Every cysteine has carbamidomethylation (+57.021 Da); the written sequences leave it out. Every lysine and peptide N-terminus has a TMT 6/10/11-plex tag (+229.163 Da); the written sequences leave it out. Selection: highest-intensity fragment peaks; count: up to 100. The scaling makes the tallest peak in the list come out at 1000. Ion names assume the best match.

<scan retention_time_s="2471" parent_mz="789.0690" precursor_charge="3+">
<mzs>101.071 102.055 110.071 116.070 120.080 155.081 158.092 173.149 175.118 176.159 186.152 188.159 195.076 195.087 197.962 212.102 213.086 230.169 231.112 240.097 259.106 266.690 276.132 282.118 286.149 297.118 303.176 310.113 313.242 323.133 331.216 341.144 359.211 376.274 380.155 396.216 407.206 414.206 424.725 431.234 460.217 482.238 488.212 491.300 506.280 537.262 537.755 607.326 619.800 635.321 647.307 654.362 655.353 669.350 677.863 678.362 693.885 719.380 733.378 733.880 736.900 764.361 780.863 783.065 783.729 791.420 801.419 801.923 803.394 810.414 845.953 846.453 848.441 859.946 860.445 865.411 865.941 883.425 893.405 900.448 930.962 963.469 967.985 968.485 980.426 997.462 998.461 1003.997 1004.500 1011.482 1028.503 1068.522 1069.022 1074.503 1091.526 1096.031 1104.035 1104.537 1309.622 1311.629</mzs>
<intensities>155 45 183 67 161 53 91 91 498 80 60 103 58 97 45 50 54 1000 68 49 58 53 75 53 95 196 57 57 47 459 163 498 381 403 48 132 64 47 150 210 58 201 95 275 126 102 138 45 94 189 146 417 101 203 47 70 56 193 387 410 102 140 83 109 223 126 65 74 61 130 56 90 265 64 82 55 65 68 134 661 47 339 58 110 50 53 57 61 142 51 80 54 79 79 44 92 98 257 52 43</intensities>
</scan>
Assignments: {"175.118": "y1 +R", "303.176": "y2 +Q", "431.234": "y3 +Q", "647.307": "y5 +SE", "803.394": "y7 +GV", "900.448": "y8 +P", "1028.503": "y9 +Q", "736.900": "y11²⁺ +SK", "801.419": "y12²⁺ +E", "865.941": "y13²⁺ +E", "1003.997": "y15²⁺ +FE", "359.211": "b1 +E", "506.280": "b2 +F", "635.321": "b3 +E", "764.361": "b4 +E", "893.405": "b5 +E", "980.426": "b6 +S", "669.350": "b7²⁺ +K", "733.378": "b8²⁺ +Q", "810.414": "b10²⁺ +PG", "859.946": "b11²⁺ +V", "967.985": "b13²⁺ +SE", "158.092": "y1-NH3", "286.149": "y2-NH3", "414.206": "y3-NH3", "883.425": "y8-NH3", "1011.482": "y9-NH3", "331.216": "a1", "607.326": "a3", "865.411": "a5", "783.065": "precursor-H2O³⁺", "101.071": "Imm-Q", "102.055": "Imm-E", "120.080": "Imm-F", "230.169": "whole tag", "733.880": "b8²⁺ isotope", "801.923": "y12²⁺ isotope", "860.445": "b11²⁺ isotope", "968.485": "b13²⁺ isotope", "1004.500": "y15²⁺ isotope"}
Proposed sequence: EFEEESKQPGVSEQQR
Chance of being right: 99%
Modified residues: only the fixed ones; Chemical formula: C95[13C]8H163N25[15N]2O36; Error: -4.7 ppm; Bonds covered: 14 of 15; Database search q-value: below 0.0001; From protein: Metastasis-associated protein MTA2 (Mta2, Q9R190); Position in protein: 65-80; Species: Mus musculus; Stretches of unproven order: S12-E13

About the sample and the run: The sample is from Mus musculus. Conditions of this sample: material: CD4+ T cell blasts; extract: streptavidin affinity purification; mixed: p110δ-AviTag vs control pull-down, unstimulated vs TCR-stimulated. enzyme=trypsin. The instrument was Q Exactive Plus, and the fragmentation method was HCD.